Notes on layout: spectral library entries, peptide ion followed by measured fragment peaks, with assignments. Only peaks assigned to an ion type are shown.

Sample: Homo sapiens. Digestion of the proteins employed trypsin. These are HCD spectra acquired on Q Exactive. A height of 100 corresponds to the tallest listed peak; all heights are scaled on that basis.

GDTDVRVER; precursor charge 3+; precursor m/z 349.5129
173.0557 | 5 [b2]
175.1187 | 13 [y1]
329.7033 | 100 [y5++]
387.2154 | 9 [y6++]
437.7390 | 10 [y7++]
Match confidence: 0.99

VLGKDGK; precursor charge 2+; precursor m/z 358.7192
129.1022 | 2 [y1-H2O]
147.1126 | 3 [y1]
185.1648 | 81 [a2]
213.1595 | 13 [b2]
486.2667 | 5 [y5-H2O]
487.2527 | 9 [y5-NH3]
504.2776 | 100 [y5]
617.3613 | 44 [y6]
Match confidence: 0.85